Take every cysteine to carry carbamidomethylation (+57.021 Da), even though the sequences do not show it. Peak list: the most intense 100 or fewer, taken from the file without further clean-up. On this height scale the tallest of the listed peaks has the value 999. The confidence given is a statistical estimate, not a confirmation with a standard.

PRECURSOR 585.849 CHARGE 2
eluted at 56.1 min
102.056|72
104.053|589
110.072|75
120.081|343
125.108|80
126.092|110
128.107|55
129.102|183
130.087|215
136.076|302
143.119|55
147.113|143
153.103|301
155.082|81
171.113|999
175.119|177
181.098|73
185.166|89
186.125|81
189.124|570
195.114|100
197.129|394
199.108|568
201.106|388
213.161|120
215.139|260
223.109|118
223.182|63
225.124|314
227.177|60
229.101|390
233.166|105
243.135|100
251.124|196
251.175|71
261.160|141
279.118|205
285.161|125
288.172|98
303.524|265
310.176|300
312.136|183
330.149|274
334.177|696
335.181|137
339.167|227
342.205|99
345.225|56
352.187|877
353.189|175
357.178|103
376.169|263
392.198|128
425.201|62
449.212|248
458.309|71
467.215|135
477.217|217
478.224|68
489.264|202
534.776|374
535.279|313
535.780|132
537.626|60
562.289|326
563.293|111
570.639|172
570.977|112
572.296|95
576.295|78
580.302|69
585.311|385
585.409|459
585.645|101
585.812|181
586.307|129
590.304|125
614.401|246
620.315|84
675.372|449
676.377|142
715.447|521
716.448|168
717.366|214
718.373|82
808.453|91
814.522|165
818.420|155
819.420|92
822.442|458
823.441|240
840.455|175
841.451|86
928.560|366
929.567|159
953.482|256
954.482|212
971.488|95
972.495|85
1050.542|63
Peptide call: (+42.01)-SLNVTGVLGLR
Estimated confidence: likely
Runners-up: none
Observed mass: 1169.683 Da
Fragment ions: {"715.447": "y7", "928.560": "y9", "225.124": "b2-18", "215.139": "a2", "614.401": "y6", "339.167": "b3-18", "175.119": "y1", "716.448": "y7 13C", "814.522": "y8", "929.567": "y9 13C", "357.178": "b3", "243.135": "b2", "808.453": "b8-18", "102.056": "a1", "458.309": "y4", "345.225": "y3"}

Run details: Origin (species): Cohnella sp. Conditions of this sample: strain: 56 VKM B-36720; genome: JAZDQE000000000; material: culture supernatant (secretome); extract: in-gel tryptic digest. Enzyme used for proteolysis: trypsin. These are HCD spectra acquired on Q Exactive HF.